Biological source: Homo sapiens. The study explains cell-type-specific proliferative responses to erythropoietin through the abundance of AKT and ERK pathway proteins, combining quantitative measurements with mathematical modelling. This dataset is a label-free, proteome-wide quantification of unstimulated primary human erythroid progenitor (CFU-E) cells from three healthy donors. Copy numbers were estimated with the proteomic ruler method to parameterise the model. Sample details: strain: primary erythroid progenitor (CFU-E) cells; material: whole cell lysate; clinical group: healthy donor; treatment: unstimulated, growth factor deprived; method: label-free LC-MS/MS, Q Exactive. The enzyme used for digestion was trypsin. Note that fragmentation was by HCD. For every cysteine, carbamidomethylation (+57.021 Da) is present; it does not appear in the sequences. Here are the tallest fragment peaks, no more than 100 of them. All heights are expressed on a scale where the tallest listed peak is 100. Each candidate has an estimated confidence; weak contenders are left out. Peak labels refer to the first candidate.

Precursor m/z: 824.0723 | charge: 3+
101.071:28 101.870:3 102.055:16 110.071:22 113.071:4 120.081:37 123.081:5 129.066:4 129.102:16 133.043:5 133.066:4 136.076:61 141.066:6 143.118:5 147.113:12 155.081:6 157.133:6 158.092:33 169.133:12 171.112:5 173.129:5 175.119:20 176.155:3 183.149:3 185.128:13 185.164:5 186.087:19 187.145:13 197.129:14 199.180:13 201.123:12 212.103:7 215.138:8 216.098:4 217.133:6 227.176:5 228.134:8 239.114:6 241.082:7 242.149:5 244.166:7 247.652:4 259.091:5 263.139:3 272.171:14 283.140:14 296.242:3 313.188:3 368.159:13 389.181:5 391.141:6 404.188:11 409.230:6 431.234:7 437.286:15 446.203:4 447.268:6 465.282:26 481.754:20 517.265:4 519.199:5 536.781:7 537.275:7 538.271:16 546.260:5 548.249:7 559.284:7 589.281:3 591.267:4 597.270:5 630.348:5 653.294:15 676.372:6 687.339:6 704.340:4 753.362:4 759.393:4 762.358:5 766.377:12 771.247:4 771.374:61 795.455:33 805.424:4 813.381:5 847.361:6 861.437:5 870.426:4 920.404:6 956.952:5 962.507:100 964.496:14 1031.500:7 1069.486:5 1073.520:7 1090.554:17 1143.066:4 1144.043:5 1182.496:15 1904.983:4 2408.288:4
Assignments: 101.07 imm Q | 102.06 imm E | 110.07 imm H | 120.08 imm F | 133.04 imm C(cam) | 136.08 imm Y | 158.09 a2 | 175.12 y1 | 186.09 b2 | 272.17 y2 | 283.14 b3 | 409.23 y3 | 446.20 int. PGQY | 481.75 y8++ | 536.78 y9-H2O++ | 537.28 y9-NH3++ | 538.27 y4 | 559.28 int. PGQYI | 653.29 y5 | 766.38 y6 | 962.51 y8 | 1073.52 y9-NH3 | 1090.55 y9
Hits: {"NAPGQYIQCFTVQPVLDEHPR with an M+1 precursor": "85%", "something unlisted": "15%"}
PTMs: only the fixed ones | Calculated monoisotopic mass: 2468.1907 Da | Backbone bonds with an ion: 10 of 20 | Protein match: Dedicator of cytokinesis protein 2 (DOCK2, Q92608) | Organism: Homo sapiens